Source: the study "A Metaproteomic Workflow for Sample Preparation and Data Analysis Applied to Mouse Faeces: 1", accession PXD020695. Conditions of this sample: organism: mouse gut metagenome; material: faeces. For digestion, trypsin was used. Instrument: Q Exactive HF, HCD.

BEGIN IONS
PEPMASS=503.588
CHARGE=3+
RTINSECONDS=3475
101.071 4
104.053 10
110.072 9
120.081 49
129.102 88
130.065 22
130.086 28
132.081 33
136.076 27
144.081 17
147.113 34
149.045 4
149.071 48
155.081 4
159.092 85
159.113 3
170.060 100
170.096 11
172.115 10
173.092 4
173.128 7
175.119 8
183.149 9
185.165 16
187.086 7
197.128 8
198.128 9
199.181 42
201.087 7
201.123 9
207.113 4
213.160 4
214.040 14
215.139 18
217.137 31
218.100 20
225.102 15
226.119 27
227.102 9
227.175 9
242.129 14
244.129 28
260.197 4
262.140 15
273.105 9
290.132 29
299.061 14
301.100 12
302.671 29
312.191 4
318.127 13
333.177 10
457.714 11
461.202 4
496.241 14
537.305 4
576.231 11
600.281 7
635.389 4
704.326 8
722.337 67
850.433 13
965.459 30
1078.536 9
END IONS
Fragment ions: 147.11 = y1, 262.14 = y2, 333.18 = y3, 496.24 = y4, 722.34 = y6, 850.43 = y7, 965.46 = y8, 1078.54 = y9, 318.13 = b2, 129.10 = y1-H2O, 130.09 = y1-NH3, 244.13 = y2-H2O, 704.33 = y6-H2O, 290.13 = a2, 461.20 = internal PEYA, 576.23 = internal PEYAD, 104.05 = M immonium, 136.08 = Y immonium, 159.09 = W immonium
Proposed peptide: WMLIDKPEYADK
Match confidence: 0.99
Modified residues: none
Chemical formula: C70H105N15O20S
Calculated monoisotopic mass: 1507.7381 Da
Backbone bonds with an ion: 9 of 11
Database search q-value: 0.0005
Neutral mass: 1507.742 Da
Stretches of unproven order: W1-M2, P7-E8